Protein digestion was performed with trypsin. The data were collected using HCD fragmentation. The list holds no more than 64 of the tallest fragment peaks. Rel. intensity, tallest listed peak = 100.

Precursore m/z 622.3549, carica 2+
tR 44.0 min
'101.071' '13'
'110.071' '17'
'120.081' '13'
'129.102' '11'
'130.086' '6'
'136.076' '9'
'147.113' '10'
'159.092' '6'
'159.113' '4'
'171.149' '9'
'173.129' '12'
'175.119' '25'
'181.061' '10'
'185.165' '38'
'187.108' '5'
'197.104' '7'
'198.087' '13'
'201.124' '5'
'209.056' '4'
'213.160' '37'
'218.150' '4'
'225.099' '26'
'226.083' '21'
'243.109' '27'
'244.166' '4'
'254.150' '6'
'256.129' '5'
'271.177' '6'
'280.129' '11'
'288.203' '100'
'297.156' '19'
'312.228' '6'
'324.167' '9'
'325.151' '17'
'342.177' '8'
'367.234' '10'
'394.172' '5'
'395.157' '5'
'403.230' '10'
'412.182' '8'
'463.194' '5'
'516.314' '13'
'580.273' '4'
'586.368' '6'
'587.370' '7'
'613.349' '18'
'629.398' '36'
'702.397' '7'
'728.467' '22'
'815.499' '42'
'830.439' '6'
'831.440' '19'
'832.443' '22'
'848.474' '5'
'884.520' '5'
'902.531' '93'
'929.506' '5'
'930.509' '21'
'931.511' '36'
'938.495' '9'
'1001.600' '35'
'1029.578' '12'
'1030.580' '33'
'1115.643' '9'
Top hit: QNVSSVIIDLR (0.98)
Modifications: none; Precursor error: +1.6 ppm; Share of listed intensity explained: 54%; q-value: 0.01; Observed mass: 1242.695 Da; Order taken from the database: none
Assignments:
* 175.12 = y1
* 288.20 = y2
* 403.23 = y3
* 516.31 = y4
* 629.40 = y5
* 728.47 = y6
* 815.50 = y7
* 902.53 = y8
* 1001.60 = y9
* 1115.64 = y10
* 243.11 = b2
* 342.18 = b3
* 271.18 = y2-NH3
* 884.52 = y8-H2O
* 225.10 = b2-H2O
* 226.08 = b2-NH3
* 324.17 = b3-H2O
* 325.15 = b3-NH3
* 412.18 = b4-NH3
* 938.50 = b9-H2O
* 101.07 = a1
* 613.35 = precursor-H2O^2
* 159.11 = internal-VS-CO
* 187.11 = internal-VS
Apparently also in the isolation window: VLVVEDNALLR, charge 2, m/z 620.87; its peaks: b2 213.16, b3 312.23, y5 586.37, y7 830.44, y8 929.51